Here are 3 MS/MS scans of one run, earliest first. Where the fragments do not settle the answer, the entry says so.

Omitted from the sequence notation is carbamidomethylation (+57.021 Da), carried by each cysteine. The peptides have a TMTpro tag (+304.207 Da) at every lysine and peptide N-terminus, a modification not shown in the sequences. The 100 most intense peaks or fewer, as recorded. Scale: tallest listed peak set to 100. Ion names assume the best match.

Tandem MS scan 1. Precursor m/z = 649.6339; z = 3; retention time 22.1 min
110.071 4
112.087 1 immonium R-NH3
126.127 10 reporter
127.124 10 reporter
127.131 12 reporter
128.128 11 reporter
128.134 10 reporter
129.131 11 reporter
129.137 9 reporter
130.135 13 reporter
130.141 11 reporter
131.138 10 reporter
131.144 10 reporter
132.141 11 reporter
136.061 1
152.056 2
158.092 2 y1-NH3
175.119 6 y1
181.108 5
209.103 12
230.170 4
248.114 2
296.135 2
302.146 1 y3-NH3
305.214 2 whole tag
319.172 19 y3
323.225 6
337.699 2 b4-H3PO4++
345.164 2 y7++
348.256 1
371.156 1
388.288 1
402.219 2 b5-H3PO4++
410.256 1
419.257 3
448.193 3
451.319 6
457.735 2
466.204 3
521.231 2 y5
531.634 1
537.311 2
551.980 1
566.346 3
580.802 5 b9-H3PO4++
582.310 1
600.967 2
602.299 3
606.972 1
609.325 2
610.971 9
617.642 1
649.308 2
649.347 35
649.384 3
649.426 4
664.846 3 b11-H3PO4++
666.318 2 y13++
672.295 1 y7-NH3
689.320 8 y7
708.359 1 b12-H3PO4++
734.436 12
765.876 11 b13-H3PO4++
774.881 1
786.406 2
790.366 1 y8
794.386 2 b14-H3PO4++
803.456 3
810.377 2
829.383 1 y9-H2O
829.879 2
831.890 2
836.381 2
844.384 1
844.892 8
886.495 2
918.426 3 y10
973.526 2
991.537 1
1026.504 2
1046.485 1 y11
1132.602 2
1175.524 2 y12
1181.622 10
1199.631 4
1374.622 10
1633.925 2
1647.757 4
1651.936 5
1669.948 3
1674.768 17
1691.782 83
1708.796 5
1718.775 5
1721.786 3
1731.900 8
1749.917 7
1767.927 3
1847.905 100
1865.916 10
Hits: {"S[Phospho]GSREQAGTPASDGSR": "70%", "SGS[Phospho]REQAGTPASDGSR": "30%"}
Same sequence; the site is what is uncertain.
Organism: Mus musculus

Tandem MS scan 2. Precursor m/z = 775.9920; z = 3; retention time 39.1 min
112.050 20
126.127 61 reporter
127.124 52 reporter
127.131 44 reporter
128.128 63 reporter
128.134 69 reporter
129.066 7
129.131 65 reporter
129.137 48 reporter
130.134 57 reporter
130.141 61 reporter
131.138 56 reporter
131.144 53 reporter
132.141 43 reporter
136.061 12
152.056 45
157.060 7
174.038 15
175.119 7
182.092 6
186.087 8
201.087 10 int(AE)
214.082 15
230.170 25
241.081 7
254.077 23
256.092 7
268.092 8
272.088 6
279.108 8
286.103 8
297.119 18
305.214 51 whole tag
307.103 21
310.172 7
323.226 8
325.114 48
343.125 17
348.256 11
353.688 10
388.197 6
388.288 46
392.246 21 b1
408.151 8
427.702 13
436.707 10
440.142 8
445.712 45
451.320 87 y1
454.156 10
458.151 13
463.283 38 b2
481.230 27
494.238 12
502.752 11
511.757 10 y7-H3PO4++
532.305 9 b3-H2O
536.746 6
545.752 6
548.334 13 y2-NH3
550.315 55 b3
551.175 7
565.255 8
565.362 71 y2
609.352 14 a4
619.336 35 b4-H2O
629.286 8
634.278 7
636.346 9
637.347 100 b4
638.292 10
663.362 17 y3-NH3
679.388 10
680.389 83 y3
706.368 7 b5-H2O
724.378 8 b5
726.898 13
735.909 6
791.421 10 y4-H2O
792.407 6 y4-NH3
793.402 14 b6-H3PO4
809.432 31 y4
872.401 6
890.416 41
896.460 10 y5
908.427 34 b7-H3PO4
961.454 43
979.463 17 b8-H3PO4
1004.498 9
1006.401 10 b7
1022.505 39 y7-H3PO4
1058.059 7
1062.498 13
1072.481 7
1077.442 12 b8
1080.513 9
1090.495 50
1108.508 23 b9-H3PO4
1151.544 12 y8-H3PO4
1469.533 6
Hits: {"SASSSS[Phospho]DAEGS[Phospho]SEDNK": "75%", "SASSS[Phospho]SDAEGS[Phospho]SEDNK": "15%"}
Same sequence; the site is what is uncertain.
Organism: Mus musculus

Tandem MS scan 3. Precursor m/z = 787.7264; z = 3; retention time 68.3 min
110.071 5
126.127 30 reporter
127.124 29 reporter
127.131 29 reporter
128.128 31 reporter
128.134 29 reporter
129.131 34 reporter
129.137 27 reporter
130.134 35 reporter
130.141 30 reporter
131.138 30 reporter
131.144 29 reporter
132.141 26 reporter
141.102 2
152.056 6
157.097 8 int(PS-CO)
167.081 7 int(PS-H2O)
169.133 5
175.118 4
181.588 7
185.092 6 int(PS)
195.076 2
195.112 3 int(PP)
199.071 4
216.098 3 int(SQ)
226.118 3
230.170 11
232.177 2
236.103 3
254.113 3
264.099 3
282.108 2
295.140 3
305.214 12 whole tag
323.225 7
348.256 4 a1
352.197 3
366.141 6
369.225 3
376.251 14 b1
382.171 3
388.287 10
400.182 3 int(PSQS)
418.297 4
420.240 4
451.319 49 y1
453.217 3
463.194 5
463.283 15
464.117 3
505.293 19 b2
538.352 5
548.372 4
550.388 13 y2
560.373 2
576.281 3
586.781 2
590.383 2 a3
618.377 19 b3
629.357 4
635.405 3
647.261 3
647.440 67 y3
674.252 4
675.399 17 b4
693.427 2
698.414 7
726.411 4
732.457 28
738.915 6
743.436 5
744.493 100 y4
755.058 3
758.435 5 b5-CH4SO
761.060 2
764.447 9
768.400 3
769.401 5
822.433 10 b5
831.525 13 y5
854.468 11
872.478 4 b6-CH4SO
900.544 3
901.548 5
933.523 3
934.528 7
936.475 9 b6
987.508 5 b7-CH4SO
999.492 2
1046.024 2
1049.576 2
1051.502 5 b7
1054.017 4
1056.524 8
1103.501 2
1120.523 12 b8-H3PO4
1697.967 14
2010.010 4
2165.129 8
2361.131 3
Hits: {"AELGM[Oxidation]NDS[Phospho]PSQSPPVK": "90%", "AELGM[Oxidation]NDSPS[Phospho]QSPPVK": "5%"}
Same sequence; the site is what is uncertain.
Mods: oxidation on M5 and phosphorylation on S8; Theoretical neutral mass: 2360.1580 Da; Mass error: -0.3 ppm; Backbone bonds with an ion: 12 of 15; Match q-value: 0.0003

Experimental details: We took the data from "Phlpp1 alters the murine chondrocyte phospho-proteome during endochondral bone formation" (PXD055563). The material is from Mus musculus. For digestion, trypsin was used. Note that the instrument was Orbitrap Fusion Lumos.